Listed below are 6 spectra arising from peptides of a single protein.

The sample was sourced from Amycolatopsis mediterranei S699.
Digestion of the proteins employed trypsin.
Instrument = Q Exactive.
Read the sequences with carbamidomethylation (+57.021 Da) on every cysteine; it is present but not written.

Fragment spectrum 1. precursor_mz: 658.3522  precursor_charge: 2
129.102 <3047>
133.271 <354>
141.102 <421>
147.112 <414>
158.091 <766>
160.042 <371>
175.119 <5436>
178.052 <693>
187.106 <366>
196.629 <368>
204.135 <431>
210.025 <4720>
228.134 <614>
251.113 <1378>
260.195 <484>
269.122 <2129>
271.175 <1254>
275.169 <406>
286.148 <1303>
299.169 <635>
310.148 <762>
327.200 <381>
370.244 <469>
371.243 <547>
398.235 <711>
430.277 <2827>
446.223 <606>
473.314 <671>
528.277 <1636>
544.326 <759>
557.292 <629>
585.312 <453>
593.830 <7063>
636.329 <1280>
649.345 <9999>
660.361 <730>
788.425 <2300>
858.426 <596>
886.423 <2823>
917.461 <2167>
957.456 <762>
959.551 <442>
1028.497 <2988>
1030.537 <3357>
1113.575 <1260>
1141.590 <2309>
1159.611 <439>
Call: ERIEQTEAALR - very high
Peak identities:
- 175.119: y1+
- 430.277: y4+
- 660.361: y6+
- 788.425: y7+
- 917.461: y8+
- 1030.537: y9+
- 593.830: y10++
- 286.148: b2+
- 528.277: b4+
- 886.423: b7+
- 957.456: b8+
- 1028.497: b9+
- 1141.590: b10+
- 158.091: y1-NH3+
- 271.175: y2-NH3+
- 585.312: y10-NH3++
- 269.122: b2-NH3+
- 371.243: a3+
- 858.426: a7+
- 649.345: p-H2O++

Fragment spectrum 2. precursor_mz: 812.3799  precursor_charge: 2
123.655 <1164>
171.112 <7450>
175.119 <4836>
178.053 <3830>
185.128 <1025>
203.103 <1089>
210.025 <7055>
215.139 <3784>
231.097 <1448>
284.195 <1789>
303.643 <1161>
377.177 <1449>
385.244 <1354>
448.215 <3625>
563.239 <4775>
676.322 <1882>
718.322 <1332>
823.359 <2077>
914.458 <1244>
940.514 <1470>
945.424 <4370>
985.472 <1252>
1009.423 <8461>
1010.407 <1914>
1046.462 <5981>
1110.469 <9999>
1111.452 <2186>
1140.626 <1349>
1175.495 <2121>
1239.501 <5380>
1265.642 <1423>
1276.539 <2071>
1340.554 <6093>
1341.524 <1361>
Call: VALTETGEM[Oxidation]IDASDR - very high
Peak identities:
- 175.119: y1+
- 377.177: y3+
- 448.215: y4+
- 563.239: y5+
- 676.322: y6+
- 823.359: y7+
- 1009.423: y9+
- 1110.469: y10+
- 1239.501: y11+
- 1340.554: y12+
- 171.112: b2+
- 284.195: b3+
- 385.244: b4+
- 945.424: y9-CH4SO+
- 718.322: y13-H2O++
- 185.128: AL internal
- 203.103: TE-CO internal
- 215.139: LT internal
- 231.097: TE internal

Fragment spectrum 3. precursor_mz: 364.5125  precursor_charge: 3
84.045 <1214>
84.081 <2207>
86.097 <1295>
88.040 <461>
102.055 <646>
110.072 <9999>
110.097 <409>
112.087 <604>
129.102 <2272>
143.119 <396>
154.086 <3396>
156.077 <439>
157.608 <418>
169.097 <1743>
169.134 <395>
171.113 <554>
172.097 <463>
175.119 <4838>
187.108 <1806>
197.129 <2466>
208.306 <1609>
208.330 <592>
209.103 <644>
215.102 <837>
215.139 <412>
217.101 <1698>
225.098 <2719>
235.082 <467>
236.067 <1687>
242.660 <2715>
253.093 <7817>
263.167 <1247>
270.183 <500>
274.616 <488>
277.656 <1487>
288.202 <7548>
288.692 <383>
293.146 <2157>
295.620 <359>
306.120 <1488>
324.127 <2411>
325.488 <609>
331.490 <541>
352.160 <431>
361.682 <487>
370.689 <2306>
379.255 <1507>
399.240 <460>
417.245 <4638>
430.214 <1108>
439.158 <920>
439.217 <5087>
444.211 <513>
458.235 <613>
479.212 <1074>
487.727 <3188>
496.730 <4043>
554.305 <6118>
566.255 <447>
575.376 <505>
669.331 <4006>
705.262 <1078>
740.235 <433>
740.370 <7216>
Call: VDHADHELR - very high
Peak identities:
- 175.119: y1+
- 288.202: y2+
- 417.245: y3+
- 554.305: y4+
- 277.656: y4++
- 669.331: y5+
- 740.370: y6+
- 370.689: y6++
- 439.217: y7++
- 293.146: y7+++
- 496.730: y8++
- 331.490: y8+++
- 215.102: b2+
- 352.160: b3+
- 361.682: y6-H2O++
- 430.214: y7-H2O++
- 487.727: y8-H2O++
- 187.108: a2+
- 209.103: HA internal
- 225.098: DH-CO internal
- 253.093: DH internal
- 439.158: DHAD internal
- 84.045: imm. E-H2O
- 86.097: imm. L/I
- 88.040: imm. D
- 102.055: imm. E
- 110.072: imm. H
- 112.087: imm. R-NH3

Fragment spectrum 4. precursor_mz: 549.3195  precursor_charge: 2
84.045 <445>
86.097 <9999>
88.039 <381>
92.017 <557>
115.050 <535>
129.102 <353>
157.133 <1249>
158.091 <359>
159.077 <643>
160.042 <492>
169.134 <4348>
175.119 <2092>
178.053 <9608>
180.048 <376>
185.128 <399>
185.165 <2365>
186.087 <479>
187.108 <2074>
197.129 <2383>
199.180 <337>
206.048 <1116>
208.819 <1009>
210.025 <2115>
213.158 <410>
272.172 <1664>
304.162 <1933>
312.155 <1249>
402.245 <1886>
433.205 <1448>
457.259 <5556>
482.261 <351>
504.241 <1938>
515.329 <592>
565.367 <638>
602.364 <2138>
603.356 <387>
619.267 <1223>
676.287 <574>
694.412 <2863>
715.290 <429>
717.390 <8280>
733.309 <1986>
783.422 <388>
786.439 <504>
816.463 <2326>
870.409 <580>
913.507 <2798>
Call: LAPVDSLGAVR - very high
Peak identities:
- 175.119: y1+
- 402.245: y4+
- 515.329: y5+
- 602.364: y6+
- 717.390: y7+
- 816.463: y8+
- 913.507: y9+
- 457.259: y9++
- 185.128: b2+
- 158.091: y1-NH3+
- 157.133: a2+
- 169.134: PV-CO internal
- 197.129: PV internal
- 312.155: PVD internal
- 86.097: imm. L/I
- 88.039: imm. D

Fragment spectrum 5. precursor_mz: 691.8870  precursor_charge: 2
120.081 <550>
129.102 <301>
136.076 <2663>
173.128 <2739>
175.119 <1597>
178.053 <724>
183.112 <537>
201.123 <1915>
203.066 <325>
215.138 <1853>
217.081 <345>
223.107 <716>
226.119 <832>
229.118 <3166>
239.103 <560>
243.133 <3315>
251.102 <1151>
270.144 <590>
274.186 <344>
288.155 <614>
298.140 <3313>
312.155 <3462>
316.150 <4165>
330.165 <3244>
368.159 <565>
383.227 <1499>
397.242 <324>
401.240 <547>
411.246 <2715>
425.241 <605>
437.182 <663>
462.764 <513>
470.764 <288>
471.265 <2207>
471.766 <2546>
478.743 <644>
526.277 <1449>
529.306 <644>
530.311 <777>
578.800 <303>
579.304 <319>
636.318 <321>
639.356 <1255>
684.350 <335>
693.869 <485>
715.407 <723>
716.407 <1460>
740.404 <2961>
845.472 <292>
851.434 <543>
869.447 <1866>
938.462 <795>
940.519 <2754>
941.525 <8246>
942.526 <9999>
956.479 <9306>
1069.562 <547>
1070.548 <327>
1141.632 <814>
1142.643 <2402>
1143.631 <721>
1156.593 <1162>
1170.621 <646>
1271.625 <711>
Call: IESLPQSVTGPVR - very high
Peak identities:
- 175.119: y1+
- 274.186: y2+
- 529.306: y5+
- 715.407: y7+
- 940.519: y9+
- 470.764: y9++
- 243.133: b2+
- 330.165: b3+
- 312.155: b3-H2O+
- 425.241: b4-H2O+
- 215.138: a2+

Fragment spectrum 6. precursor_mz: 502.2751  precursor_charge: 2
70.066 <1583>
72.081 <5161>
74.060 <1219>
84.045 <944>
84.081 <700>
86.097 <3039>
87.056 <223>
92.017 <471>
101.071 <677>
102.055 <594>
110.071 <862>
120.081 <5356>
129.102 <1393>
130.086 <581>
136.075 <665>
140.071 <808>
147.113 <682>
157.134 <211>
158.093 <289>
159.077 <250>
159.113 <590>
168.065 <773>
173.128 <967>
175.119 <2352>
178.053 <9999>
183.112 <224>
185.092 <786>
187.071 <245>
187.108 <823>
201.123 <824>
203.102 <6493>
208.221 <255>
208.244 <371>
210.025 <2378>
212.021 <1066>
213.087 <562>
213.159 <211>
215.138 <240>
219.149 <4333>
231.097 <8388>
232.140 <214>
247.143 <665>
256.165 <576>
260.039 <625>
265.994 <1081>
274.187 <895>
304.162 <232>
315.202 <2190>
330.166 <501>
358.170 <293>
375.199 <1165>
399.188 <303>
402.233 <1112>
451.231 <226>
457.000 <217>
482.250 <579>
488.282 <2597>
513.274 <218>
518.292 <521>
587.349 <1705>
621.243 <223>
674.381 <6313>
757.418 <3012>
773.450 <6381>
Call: TEVSVLAER - very high
Peak identities:
- 175.119: y1+
- 304.162: y2+
- 375.199: y3+
- 488.282: y4+
- 587.349: y5+
- 674.381: y6+
- 773.450: y7+
- 231.097: b2+
- 330.166: b3+
- 158.093: y1-NH3+
- 358.170: y3-NH3+
- 213.087: b2-H2O+
- 399.188: b4-H2O+
- 74.060: a1+
- 203.102: a2+
- 159.113: VS-CO internal
- 187.108: VS internal
- 213.159: VL internal
- 72.081: imm. V
- 84.045: imm. E-H2O
- 86.097: imm. L/I
- 102.055: imm. E

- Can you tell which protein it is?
  PA containing protein (RAM_04395, A0A9R0U696).

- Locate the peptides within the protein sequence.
  LAPVDSLGAVR (44-54), TEVSVLAER (64-72), IESLPQSVTGPVR (154-166), ERIEQTEAALR (167-177), VDHADHELR (180-188), VALTETGEMIDASDR (222-236).

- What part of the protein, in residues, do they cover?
  Residues covered: 68; residues in the protein: 374; coverage: 18%.